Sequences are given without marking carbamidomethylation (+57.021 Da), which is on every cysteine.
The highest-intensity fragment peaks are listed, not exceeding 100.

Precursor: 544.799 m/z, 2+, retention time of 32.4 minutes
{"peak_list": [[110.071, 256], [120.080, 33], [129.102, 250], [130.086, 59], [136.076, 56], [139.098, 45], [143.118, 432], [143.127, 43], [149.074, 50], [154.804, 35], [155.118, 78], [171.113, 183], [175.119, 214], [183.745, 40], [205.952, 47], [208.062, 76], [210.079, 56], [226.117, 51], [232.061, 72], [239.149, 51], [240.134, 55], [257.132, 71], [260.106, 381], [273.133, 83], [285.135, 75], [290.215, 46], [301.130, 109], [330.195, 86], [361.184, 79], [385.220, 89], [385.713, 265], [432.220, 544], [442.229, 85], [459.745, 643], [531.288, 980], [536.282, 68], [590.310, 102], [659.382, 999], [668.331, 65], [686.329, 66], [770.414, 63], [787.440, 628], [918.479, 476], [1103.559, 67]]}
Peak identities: 659.382: y6+ | 531.288: y5+ | 459.745: y8++ | 787.440: y7+ | 432.220: y4+ | 918.479: y8+ | 143.118: a2+ | 260.106: internal MQ | 385.713: y7-NH3++ | 175.119: y1+ | 171.113: b2+ | 385.220: y7-H2O++ | 330.195: y6++ | 361.184: y3+ | 536.282: parent-NH3++ | 770.414: y7-NH3+
Top hit: GIMQKVAGER
Assignment confidence: secure
Modifications: none
Intensity explained: 74%
Cleavages seen: 7 of 9
Precursor neutral mass: 1087.583 Da
Residues the ladder does not order: G1-I2, G8-E9

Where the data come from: The origin of the sample is Homo sapiens. Proteins were digested with trypsin. Fragmentation | HCD.